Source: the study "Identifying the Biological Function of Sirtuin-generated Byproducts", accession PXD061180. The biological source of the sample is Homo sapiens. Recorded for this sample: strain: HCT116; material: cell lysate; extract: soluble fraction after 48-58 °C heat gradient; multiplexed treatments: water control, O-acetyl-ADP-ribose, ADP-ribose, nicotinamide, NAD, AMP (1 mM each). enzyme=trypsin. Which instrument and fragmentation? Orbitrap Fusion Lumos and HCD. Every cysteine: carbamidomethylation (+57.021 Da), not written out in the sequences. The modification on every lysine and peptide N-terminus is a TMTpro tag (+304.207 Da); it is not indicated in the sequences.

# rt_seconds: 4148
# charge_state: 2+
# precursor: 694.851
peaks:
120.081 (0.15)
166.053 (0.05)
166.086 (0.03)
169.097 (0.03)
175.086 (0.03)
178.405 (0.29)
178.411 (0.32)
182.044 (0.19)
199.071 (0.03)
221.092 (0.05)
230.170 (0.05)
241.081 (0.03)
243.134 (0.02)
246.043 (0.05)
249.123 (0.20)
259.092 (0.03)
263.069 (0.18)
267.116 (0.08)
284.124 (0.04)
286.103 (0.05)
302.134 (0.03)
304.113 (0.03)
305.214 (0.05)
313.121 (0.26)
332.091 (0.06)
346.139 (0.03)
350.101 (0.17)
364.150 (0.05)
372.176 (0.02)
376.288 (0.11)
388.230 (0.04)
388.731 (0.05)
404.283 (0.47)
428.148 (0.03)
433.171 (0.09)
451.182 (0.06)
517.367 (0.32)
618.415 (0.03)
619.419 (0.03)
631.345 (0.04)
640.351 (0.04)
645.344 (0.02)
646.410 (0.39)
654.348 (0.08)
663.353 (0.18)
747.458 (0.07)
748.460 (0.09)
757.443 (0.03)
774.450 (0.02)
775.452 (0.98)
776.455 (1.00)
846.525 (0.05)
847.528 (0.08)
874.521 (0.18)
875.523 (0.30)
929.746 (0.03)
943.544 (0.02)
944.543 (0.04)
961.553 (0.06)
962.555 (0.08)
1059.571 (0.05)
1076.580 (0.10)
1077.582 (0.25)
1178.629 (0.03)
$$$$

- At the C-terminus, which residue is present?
  The residue is phenylalanine (F).

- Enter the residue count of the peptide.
  Residue count: 9.

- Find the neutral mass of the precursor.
  1387.687 Da; that is (m/z − 1.00728) times 2.

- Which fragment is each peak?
  166.086 -> y1 | 313.121 -> y2 | 428.148 -> y3 | 404.283 -> b1 | 517.367 -> b2 | 646.410 -> b3 | 775.452 -> b4 | 874.521 -> b5 | 961.553 -> b6 | 1076.580 -> b7 | 249.123 -> y2-CH4SO | 364.150 -> y3-CH4SO | 451.182 -> y4-CH4SO | 757.443 -> b4-H2O | 943.544 -> b6-H2O | 376.288 -> a1 | 618.415 -> a3 | 747.458 -> a4 | 846.525 -> a5 | 284.124 -> int(VSD-H2O) | 302.134 -> int(VSD) | 332.091 -> int(SDM[Oxidation]-H2O) | 350.101 -> int(SDM[Oxidation]) | 372.176 -> int(IEE) | 120.081 -> F immonium | 305.214 -> whole tag

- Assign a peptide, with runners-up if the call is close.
  VIEEVSDM[Oxidation]F
Confidence in the match: near certain, 99%

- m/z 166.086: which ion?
  m/z 166.086 corresponds to y1, i.e. the last residue (F), charge 1+.

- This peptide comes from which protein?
  Prolyl endopeptidase (PREP, P48147), residues 689 to 697.

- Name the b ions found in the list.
  b1, b2, b3, b4, b5, b6 and b7.

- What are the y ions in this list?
  y1, y2 and y3.